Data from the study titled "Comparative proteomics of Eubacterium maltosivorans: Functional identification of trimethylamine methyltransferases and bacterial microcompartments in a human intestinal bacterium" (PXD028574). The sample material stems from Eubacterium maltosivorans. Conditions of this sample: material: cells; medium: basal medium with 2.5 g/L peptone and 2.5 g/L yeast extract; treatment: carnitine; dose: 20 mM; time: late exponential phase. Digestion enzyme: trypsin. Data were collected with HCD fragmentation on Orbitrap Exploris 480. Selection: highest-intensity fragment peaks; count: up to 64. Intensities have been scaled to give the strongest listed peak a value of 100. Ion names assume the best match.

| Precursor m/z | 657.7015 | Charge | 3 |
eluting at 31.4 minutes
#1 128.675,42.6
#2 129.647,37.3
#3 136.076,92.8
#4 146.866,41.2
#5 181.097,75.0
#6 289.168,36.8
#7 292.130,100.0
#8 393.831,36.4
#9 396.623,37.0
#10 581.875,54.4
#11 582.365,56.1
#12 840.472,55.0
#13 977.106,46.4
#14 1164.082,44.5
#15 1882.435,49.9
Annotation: [(136.076, "Imm-Y"), (292.130, "b2"), (581.875, "y11^2"), (840.472, "y15^2")]
Shortlist:
* YQWVTMPLALHGTVVKK	tentative